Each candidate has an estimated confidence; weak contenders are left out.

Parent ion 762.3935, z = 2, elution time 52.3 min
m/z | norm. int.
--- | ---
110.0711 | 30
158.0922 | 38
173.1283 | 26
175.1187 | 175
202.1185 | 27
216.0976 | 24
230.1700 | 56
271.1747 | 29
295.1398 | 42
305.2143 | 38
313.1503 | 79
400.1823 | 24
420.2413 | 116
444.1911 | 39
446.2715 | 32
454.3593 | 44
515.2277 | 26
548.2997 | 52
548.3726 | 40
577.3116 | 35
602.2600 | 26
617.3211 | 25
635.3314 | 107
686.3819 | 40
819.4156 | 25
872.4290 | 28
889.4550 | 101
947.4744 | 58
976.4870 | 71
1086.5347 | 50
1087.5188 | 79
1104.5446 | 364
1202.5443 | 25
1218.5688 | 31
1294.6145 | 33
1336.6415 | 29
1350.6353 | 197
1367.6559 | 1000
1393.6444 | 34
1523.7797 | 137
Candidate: [+304.2071]-DQSPSQMASLR
Estimated confidence: confident
Modified residues: a TMTpro tag on the N-terminus; Molecular formula: C56[13C]7H107N17[15N]2O22S; Mass error: -0.6 ppm; From protein: Heme oxygenase 1 (Hmox1, P14901); Location: 227-237; Neutral mass: 1522.772 Da; Order taken from the database: P4-S5, A8-L10
What each peak is:
y1-NH3 158.0922
y1 175.1187
internal QS 216.0976
y2-NH3 271.1747
internal QSP-H2O 295.1398
intact tag 305.2143
internal QSP 313.1503
internal QSPS 400.1823
b1 420.2413
internal PSQM 444.1911
y4 446.2715
internal PSQMA 515.2277
b2 548.2997
y5 577.3116
internal PSQMAS 602.2600
b3-H2O 617.3211
b3 635.3314
b5 819.4156
y8-NH3 872.4290
y8 889.4550
b6 947.4744
y9 976.4870
y10-H2O 1086.5347
y10-NH3 1087.5188
y10 1104.5446
b9-H2O 1218.5688
precursor 1523.7797

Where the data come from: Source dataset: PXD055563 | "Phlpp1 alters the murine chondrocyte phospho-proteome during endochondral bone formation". Biological source: Mus musculus. Recorded for this sample: material: chondrocytes; extract: total protein (unenriched); fraction: 06. Proteins were subjected to digestion with trypsin. Instrument of acquisition: Orbitrap Fusion Lumos.